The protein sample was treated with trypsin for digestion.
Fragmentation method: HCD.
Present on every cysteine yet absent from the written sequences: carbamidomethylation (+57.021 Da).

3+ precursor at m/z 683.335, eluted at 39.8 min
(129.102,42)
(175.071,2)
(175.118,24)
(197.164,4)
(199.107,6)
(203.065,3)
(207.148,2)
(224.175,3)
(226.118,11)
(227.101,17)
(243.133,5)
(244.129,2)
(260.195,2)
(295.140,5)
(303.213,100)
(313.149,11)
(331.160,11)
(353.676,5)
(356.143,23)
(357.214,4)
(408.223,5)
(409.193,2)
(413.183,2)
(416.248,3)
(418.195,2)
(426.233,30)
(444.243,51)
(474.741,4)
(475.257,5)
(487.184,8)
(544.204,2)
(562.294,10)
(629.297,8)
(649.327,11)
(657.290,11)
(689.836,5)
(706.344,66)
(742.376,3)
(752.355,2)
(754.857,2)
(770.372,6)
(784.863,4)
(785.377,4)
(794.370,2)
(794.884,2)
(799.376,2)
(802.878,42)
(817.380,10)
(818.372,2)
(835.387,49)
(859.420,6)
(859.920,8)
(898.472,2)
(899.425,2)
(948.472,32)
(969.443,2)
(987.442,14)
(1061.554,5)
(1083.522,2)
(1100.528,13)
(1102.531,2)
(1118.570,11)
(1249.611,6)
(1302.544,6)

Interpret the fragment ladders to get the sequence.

Given a precursor m/z of 683.335 and a charge of 3+, the neutral mass equals 2046.983 Da.

y series (read from the C-terminus; start 19.018, water plus a proton):
y1 175.118: +156.100 = R
y2 303.213: +128.095 = K
y4 475.257: +172.044 = possibly D + G (order not shown)
y5 562.294: +87.037 = S
y6 649.327: +87.033 = S
y7 706.344: +57.017 = G
y8 835.387: +129.043 = possibly E
y9 948.472: +113.085 = L/I
y10 1061.554: +113.082 = L/I
y11 1118.570: +57.016 = G
y12 1249.611: +131.041 = M
Delta mass, final y ion to intact peptide (MH+): 798.38 = a stretch of undetermined residues

The b series goes from the N-terminus, and its starting value is a proton (1.007):
b2 203.065: +202.058 = possibly A + M, or D + S (order not shown)
b3 331.160: +128.095 = K
b4 444.243: +113.083 = L/I
b? 799.376: +355.133 = a stretch of undetermined residues
b? 987.442: +188.066 = possibly G + M, or S + T (order not shown)
b? 1100.528: +113.086 = L/I

Result: <202.058>KL<355.133>MGLL<129.043>GSS<172.044>KR, incomplete where a mass is shown. Each L may be isoleucine.

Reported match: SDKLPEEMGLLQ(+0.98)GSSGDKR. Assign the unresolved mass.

SD weighs 202.059, for the gap of 202.058.
PEE weighs 355.138, for the gap of 355.133.
Q(+0.98) weighs 129.043, for the gap of 129.043.
GD weighs 172.048, for the gap of 172.044.
Total: 2046.989 Da calculated, 2046.983 Da from the precursor.

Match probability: 99%
Fragment ions: 175.071 a2+, 175.118 y1+, 199.107 int PE-CO, 203.065 b2+, 227.101 int PE, 243.133 int LQ(+0.98), 244.129 int DK, 303.213 y2+, 313.149 b3-H2O+, 331.160 b3+, 353.676 y7++, 356.143 int PEE, 357.214 int DKL, 409.193 y8-H2O++, 416.248 a4+, 418.195 y8++, 426.233 b4-H2O+, 444.243 b4+, 474.741 y9++, 475.257 y4+, 487.184 int PEEM, 544.204 int PEEMG, 562.294 y5+, 649.327 y6+, 657.290 int PEEMGL, 689.836 y13++, 706.344 y7+, 794.370 y15-NH3++, 799.376 b7+, 802.878 y15++, 817.380 y8-H2O+, 835.387 y8+, 859.420 y16++, 859.920 y16++ M+1, 948.472 y9+, 987.442 b9+, 1061.554 y10+, 1100.528 b10+, 1118.570 y11+, 1249.611 y12+